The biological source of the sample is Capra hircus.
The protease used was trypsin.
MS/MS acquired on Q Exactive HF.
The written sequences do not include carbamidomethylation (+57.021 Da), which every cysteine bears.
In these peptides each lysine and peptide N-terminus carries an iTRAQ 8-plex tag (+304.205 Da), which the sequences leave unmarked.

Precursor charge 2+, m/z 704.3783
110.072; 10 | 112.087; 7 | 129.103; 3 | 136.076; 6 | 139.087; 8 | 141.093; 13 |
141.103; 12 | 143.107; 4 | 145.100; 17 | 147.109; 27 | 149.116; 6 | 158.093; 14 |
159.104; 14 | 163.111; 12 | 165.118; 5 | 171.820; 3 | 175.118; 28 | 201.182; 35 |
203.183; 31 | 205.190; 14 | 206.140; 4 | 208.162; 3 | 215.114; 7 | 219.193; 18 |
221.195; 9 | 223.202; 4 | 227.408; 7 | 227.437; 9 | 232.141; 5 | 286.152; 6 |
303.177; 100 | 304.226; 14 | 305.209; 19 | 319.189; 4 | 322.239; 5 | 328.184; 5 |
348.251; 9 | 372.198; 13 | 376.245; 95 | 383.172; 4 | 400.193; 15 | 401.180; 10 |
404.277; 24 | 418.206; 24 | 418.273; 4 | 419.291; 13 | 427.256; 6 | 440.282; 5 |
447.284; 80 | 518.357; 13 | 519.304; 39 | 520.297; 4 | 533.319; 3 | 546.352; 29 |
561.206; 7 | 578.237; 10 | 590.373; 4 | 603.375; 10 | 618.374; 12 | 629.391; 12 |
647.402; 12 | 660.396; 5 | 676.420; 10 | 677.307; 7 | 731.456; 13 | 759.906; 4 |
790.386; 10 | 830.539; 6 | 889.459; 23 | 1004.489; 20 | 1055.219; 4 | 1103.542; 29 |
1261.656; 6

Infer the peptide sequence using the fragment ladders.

The precursor, m/z 704.3783 with charge state 2+, has neutral mass 1406.742 Da.

y series | from C-terminus | start H2O + H+ (19.018):
y1 175.118: +156.100 = R
y2 232.141: +57.023 = G
y3 303.177: +71.036 = A
y4 418.206: +115.029 = a gap consistent with D
y5 578.237: +160.031 = C(+57.02)
y6 677.307: +99.070 = V
y7 790.386: +113.079 = L/I
y8 889.459: +99.073 = V
y9 1004.489: +115.030 = D
From the last y ion up to MH+: 403.26 = V with the terminal +304.21

b series, read from the N-terminus, beginning at a proton (1.007):
b1 404.277: +403.270 = V with the terminal +304.21
b2 519.304: +115.027 = D
b3 618.374: +99.070 = V
b4 731.456: +113.082 = L/I
b5 830.539: +99.083 = V

The steps fix VDVLVC[gap 115.029]AGR, where a mass stands for residues that they leave open. I and L are not distinguished.

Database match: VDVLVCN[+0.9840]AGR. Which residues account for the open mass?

Gap 115.029 -> N[+0.9840] (115.027)
Peptide mass: 1406.749 Da (calculated).

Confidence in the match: 99%
Ions assigned: 112.087 [imm R-NH3] | 158.093 [y1-NH3+] | 175.118 [y1+] | 215.114 [y2-NH3+] | 232.141 [y2+] | 286.152 [y3-NH3+] | 303.177 [y3+] | 328.184 [int DVL] | 400.193 [y4-H2O+] | 401.180 [y4-NH3+] | 404.277 [b1+] | 418.206 [y4+] | 427.256 [int DVLV] | 519.304 [b2+] | 561.206 [y5-NH3+] | 578.237 [y5+] | 590.373 [a3+] | 618.374 [b3+] | 677.307 [y6+] | 731.456 [b4+] | 790.386 [y7+] | 830.539 [b5+] | 889.459 [y8+] | 1004.489 [y9+]